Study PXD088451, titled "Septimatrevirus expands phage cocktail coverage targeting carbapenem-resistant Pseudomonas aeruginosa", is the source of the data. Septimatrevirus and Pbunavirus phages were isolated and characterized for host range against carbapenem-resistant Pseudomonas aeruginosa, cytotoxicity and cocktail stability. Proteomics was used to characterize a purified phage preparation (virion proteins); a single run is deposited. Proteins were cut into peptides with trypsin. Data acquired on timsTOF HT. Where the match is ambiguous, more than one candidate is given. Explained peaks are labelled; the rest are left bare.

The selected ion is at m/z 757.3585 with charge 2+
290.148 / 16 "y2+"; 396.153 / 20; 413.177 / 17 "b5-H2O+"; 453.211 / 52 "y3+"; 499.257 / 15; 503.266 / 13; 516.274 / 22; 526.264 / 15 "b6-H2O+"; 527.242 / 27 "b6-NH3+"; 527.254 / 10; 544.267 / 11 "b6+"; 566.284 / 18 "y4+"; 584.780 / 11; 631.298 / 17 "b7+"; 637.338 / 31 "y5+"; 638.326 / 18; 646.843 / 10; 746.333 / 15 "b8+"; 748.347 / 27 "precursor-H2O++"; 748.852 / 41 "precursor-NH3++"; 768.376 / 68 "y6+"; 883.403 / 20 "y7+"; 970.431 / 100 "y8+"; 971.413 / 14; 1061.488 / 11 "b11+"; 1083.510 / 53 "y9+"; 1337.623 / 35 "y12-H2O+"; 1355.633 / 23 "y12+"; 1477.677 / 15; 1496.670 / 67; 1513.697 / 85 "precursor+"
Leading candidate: SAGNTLSDMAIYDR - 0.99
Calculated monoisotopic mass: 1512.6879 Da
Precursor error: +9.6 ppm
Share of listed intensity explained: 76%
Cleavages seen: 9 of 13
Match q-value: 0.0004
Measured neutral mass: 1512.702 Da